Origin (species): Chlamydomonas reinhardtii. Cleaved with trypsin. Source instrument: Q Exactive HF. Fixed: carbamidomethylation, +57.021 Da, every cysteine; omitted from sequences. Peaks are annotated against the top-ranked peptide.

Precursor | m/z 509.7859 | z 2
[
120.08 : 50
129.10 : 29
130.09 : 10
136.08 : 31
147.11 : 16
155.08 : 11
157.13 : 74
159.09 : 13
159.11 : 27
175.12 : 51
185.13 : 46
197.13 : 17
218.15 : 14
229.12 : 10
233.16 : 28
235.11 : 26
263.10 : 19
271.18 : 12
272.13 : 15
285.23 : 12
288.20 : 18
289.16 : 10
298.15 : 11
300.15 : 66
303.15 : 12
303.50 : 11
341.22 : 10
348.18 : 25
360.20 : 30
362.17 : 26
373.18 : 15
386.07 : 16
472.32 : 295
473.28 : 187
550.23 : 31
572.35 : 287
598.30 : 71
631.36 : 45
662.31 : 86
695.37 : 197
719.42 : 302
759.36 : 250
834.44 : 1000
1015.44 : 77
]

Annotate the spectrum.
175.12: y1+, 289.16: y2+, 360.20: y3+, 473.28: y4+, 572.35: y5+, 719.42: y6+, 834.44: y7+, 185.13: b2+, 300.15: b3+, 272.13: y2-NH3+, 157.13: a2+, 229.12: internal-LD, 235.11: internal-DF-CO, 263.10: internal-DF, 362.17: internal-DFV, 120.08: imm(F)

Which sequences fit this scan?
ALDFVLANR, very high